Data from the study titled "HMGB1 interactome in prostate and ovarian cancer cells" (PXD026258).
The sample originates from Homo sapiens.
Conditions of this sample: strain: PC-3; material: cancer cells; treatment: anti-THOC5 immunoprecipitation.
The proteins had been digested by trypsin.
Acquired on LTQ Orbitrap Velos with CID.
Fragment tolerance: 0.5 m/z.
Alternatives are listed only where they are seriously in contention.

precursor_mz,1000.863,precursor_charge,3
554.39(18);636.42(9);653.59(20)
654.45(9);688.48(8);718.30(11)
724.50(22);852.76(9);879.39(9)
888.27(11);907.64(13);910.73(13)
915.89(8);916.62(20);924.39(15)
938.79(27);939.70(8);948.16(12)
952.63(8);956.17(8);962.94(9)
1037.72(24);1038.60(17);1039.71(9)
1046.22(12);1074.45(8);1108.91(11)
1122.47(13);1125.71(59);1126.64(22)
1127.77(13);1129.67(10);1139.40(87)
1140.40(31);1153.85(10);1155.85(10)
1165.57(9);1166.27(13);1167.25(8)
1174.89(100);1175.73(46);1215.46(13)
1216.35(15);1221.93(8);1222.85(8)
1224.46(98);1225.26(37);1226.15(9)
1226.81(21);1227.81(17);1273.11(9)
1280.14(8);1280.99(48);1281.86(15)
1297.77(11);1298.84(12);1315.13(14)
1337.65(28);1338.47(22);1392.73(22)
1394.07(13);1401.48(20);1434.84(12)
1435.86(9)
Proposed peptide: AKQLLVAWQDQEGVHATPENLINALNK
Match probability: 99%
Theoretical neutral mass: 2999.5829 Da; Intensity explained: 58%; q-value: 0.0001; Observed mass: 2999.567 Da; Order not fixed by the main ion series: A1-K2, Q9-D10, Q11-V14, P18-N20, N23-N26
Fragment matches: 554.39 [b(5)], 636.42 [b(6)-NH3], 653.59 [b(6)], 654.45 [b(6) iso1], 718.30 [y(13) 2+], 724.50 [b(7)], 852.76 [b(15) 2+], 888.27 [b(16) 2+], 910.73 [b(8)], 938.79 [b(17) 2+], 952.63 [b(26) 3+], 1046.22 [y(19) 2+], 1108.91 [b(20) 2+], 1125.71 [y(10)], 1126.64 [y(10) iso1], 1139.40 [y(20) 2+], 1153.85 [b(10)], 1174.89 [y(21) 2+], 1221.93 [b(22) 2+], 1224.46 [y(22) 2+], 1226.81 [y(11)], 1227.81 [y(11) iso1], 1280.99 [y(23) 2+], 1297.77 [y(12)], 1337.65 [y(24) 2+], 1401.48 [y(25) 2+], 1434.84 [y(13)], 1435.86 [y(13) iso1]